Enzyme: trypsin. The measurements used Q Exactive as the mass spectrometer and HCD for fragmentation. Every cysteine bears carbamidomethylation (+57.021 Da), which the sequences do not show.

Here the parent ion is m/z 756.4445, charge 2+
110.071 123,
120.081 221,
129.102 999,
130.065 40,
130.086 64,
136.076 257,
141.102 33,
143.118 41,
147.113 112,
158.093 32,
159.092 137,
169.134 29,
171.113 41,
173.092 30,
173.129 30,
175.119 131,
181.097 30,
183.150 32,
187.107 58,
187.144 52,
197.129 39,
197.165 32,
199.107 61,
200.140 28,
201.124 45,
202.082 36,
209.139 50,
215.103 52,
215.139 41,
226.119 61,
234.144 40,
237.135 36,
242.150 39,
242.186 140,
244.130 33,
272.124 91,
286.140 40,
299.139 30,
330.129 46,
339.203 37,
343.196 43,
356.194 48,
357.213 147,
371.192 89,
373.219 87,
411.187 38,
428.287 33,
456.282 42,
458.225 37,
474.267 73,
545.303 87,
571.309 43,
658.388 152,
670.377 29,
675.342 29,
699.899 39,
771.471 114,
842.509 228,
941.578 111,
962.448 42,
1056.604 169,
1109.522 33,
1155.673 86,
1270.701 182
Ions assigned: y1 +R at 175.119, y3 +PT at 373.219, y4 +T at 474.267, y5 +A at 545.303, y6 +L at 658.388, y7 +I at 771.471, y8 +A at 842.509, y9 +V at 941.578, y10 +D at 1056.604, y11 +V at 1155.673, y12 +D at 1270.701, y13++ +K at 699.899, b2 +LK at 242.186, b3 +D at 357.213, b4 +V at 456.282, b5 +D at 571.309, b6 +V at 670.377, y1-NH3 at 158.093, y3-NH3 at 356.194, b3-H2O at 339.203, a4 at 428.287, internal DVA at 286.140, internal DVD at 330.129, internal KDV at 343.196, internal ATPT at 371.192, internal KDVD at 458.225
Proposed peptide: LKDVDVAILATPTR
Estimated probability: 0.99
Molecular formula: C67H118N18O21
Error: +1.7 ppm
Intensity explained: 42%